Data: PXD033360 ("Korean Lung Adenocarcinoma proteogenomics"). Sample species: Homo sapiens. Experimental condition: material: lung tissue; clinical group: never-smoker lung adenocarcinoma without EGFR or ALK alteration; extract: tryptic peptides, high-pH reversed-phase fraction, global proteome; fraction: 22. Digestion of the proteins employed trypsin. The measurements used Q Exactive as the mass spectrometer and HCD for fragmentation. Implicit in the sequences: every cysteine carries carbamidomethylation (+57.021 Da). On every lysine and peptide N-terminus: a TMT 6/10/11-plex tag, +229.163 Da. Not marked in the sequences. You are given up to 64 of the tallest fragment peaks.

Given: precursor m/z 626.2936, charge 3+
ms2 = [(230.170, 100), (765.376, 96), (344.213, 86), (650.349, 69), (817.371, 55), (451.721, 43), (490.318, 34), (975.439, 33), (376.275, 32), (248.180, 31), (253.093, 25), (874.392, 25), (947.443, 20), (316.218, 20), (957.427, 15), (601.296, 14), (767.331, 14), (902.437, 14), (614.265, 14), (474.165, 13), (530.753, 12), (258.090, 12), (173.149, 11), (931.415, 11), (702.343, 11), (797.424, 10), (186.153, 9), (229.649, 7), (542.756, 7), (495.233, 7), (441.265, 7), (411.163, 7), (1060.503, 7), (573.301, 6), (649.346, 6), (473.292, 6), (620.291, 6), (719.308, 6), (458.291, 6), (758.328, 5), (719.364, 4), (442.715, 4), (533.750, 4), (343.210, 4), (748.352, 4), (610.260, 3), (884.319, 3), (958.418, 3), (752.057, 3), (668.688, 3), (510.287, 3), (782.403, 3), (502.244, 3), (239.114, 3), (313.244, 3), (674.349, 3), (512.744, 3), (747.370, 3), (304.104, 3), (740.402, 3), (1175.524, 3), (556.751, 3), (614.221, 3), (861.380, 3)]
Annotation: y_1 at 376.275, y_2 at 490.318, y_3 at 650.349, y_4 at 765.376, y_5 at 902.437, y_5++ at 451.721, y_6++ at 502.244, y_7 at 1060.503, y_7++ at 530.753, y_8 at 1175.524, y_11++ at 767.331, b_1 at 344.213, b_2 at 441.265, b_3 at 601.296, b_4 at 702.343, b_5 at 817.371, b_6 at 874.392, b_7 at 975.439, b_8++ at 556.751, b_9++ at 614.265, y_2-NH3 at 473.292, y_4-H2O at 747.370, y_4-NH3 at 748.352, y_5-H2O++ at 442.715, y_11-H2O++ at 758.328, b_7-H2O at 957.427, b_7-NH3 at 958.418, a_1 at 316.218, a_3 at 573.301, a_4 at 674.349, a_7 at 947.443, p-H2O+++ at 620.291, internal TH at 239.114, internal HD at 253.093, internal PC at 258.090, internal DGTH at 411.163, internal PCTD at 474.165, cleaved tag at 230.170
Top hit: NPCTDGTHDCNK - confident
Precursor mass error: -1.0 ppm
Share of listed intensity explained: 84%
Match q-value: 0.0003
From protein: Thrombospondin-1 (THBS1, P07996)
Protein positions: 648-659
Taxon: Homo sapiens
Neutral mass: 1875.859 Da
Order not shown by the fragments: none